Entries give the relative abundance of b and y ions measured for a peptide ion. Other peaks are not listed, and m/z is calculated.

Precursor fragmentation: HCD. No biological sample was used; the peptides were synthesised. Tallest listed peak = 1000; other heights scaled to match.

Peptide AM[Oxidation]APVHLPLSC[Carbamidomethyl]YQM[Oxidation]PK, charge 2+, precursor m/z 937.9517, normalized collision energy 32
1139.522;1000 = y9
244.166;519 = y2
736.381;416 = b7
623.297;366 = b6
1252.606;196 = y10
219.080;174 = b2
290.117;152 = b3
793.397;137 = y13^2
1389.665;137 = y11
391.201;134 = y3
1484.703;94 = b13
147.113;85 = y1
929.386;71 = y7
695.336;70 = y11^2
486.238;68 = b5
946.518;62 = b9
1193.581;62 = b11
828.915;35 = y14^2
1488.734;34 = y12
1356.644;32 = b12
1631.738;31 = b14
1042.470;31 = y8
519.260;22 = y4
816.373;22 = b14^2

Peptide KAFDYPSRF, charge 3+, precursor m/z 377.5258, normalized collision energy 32
506.272;1000 = y4
409.219;546 = y3
462.235;487 = b4
253.640;175 = y4^2
347.208;125 = b3
200.139;62 = b2
166.086;46 = y1
322.187;42 = y2
625.298;31 = b5
669.336;17 = y5

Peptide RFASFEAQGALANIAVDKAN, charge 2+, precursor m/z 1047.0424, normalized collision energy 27
981.016;1000 = b19^2
738.883;790 = b14^2
1476.759;392 = b14
682.341;302 = b13^2
447.220;299 = y4
859.939;260 = y17^2
617.325;247 = y6
133.061;238 = y1
332.193;219 = y3
1249.632;203 = b12
1547.797;200 = b15
915.489;197 = y9
589.801;188 = b11^2
1178.595;185 = b11
1363.675;183 = b13
546.288;174 = y5
1065.511;167 = b10
1646.865;155 = b16
1761.892;111 = b17
625.320;82 = b12^2

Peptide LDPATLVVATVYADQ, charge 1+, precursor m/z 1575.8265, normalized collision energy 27
809.477;1000 = b8
710.408;812 = b7
880.514;671 = b9
981.562;303 = b10
1243.693;232 = b12
611.340;207 = b6
1080.630;178 = b11
1314.730;123 = b13
866.425;104 = y8
496.204;89 = y4
1347.715;67 = y13
498.256;62 = b5
965.494;46 = y9
1429.757;45 = b14

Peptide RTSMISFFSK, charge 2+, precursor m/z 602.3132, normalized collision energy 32
234.145;1000 = y2
823.413;920 = b7
970.482;646 = b8
147.113;641 = y1
676.345;469 = b6
381.213;349 = y3
1057.514;343 = b9
589.313;237 = b5
615.314;134 = y5
528.282;102 = y4
476.229;91 = b4
338.676;62 = b6^2
529.260;61 = b9^2
1047.518;49 = y9
728.398;48 = y6
946.470;29 = y8
485.744;18 = b8^2

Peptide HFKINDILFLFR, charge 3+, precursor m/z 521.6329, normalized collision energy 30
582.340;1000 = y4
695.424;984 = y5
378.195;472 = b6^2
434.737;321 = b7^2
435.271;266 = y3
755.383;167 = b6
322.187;127 = y2
868.468;121 = b7
808.508;104 = y6
285.135;103 = b2
175.119;85 = y1
640.357;69 = b5
491.279;65 = b8^2
923.535;58 = y7
320.682;47 = b5^2
526.314;42 = b4
413.230;40 = b3
713.416;32 = y11^2
1037.578;32 = y8
291.674;30 = y4^2
564.814;23 = b9^2
348.216;22 = y5^2
981.552;22 = b8
639.882;21 = y10^2
1150.662;19 = y9
1128.620;8 = b9

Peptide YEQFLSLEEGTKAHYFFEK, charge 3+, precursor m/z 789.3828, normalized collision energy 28
843.412;1000 = y14^2
973.488;892 = y16^2
899.954;819 = y15^2
1037.518;768 = y17^2
293.113;746 = b2
421.172;473 = b3
799.896;271 = y13^2
768.356;218 = b6
743.354;179 = y12^2
1102.039;172 = y18^2
568.240;142 = b4
733.356;127 = y5
147.113;126 = y1
941.452;112 = y7
423.224;104 = y3
678.833;96 = y11^2
681.324;89 = b5
570.292;88 = y4
870.414;85 = y6
614.311;75 = y10^2
1227.616;56 = y10

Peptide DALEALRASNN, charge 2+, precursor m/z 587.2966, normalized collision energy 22
745.395;1000 = y7
874.438;965 = y8
494.265;834 = y9^2
300.155;776 = b3
561.274;710 = y5
674.358;622 = y6
429.198;558 = b4
500.235;465 = b5
187.071;430 = b2
247.104;427 = y2
769.420;385 = b7
133.061;348 = y1
927.489;336 = b9
405.173;309 = y4
1041.532;255 = b10
840.457;252 = b8
613.319;239 = b6
334.136;221 = y3
987.522;112 = y9
521.270;76 = b10^2
437.723;72 = y8^2
529.783;31 = y10^2
464.248;26 = b9^2
385.214;22 = b7^2
420.732;20 = b8^2
373.201;8 = y7^2

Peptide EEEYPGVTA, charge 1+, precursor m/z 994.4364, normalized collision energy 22
444.245;1000 = y5
804.341;379 = b7
905.389;118 = b8
607.309;107 = y6
551.198;50 = b4
388.135;36 = b3
705.273;27 = b6
648.251;18 = b5
736.351;16 = y7
259.092;6 = b2
290.171;3 = y3
191.103;2 = y2

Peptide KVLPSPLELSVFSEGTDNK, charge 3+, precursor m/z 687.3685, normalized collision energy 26
897.395;1000 = y8
750.326;552 = y7
864.519;342 = b8
534.252;286 = y5
1083.495;222 = y10
1163.703;198 = b11
663.294;194 = y6
341.255;193 = b3
996.463;177 = y9
1064.635;150 = b10
449.201;140 = y8^2
977.603;124 = b9
532.821;111 = b10^2
261.156;105 = y2
735.476;97 = b7
432.763;95 = b8^2
525.340;65 = b5
489.305;62 = b9^2
477.230;52 = y4
376.183;51 = y3
699.406;50 = b13^2
1196.579;43 = y11
655.890;42 = b12^2
582.355;36 = b11^2
147.113;35 = y1
860.425;31 = y16^2
311.700;29 = b6^2
498.735;25 = y9^2
368.242;24 = b7^2
1310.772;20 = b12
228.171;18 = b2
768.383;17 = y14^2
916.967;14 = y17^2
542.251;13 = y10^2
1325.622;12 = y12
900.475;12 = b17^2
598.793;11 = y11^2
375.667;10 = y7^2
792.438;9 = b15^2
438.307;8 = b4
957.496;8 = b18^2
842.961;5 = b16^2

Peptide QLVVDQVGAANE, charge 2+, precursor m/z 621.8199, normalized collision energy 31
262.103;1000 = y2
148.060;433 = y1
683.372;405 = b6
341.218;361 = b3
242.150;279 = b2
839.462;274 = b8
333.140;247 = y3
782.441;202 = b7
910.499;169 = b9
461.199;152 = y5
555.314;152 = b5
440.287;149 = b4
560.267;97 = y6
981.536;86 = b10
404.178;40 = y4
688.326;20 = y7
902.421;16 = y9

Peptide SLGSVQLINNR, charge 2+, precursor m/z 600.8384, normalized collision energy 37
757.432;1000 = y6
1000.553;996 = y9
629.373;664 = y5
516.289;534 = y4
201.123;483 = b2
403.205;362 = y3
856.500;337 = y7
943.532;203 = y8
258.145;188 = b3
175.119;150 = y1
345.177;85 = b4
289.162;74 = y2
444.245;20 = b5
572.304;10 = b6

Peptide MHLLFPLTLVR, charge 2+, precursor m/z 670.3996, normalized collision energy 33
269.107;1000 = b2
382.191;679 = b3
1071.693;575 = y9
958.608;517 = y8
698.456;464 = y6
845.524;433 = y7
604.879;133 = y10^2
495.275;129 = b4
175.119;69 = y1
642.343;64 = b5
1208.751;19 = y10
488.319;16 = y4
601.403;12 = y5
387.271;10 = y3
274.187;7 = y2
477.267;6 = b8^2
423.266;3 = y7^2
349.732;3 = y6^2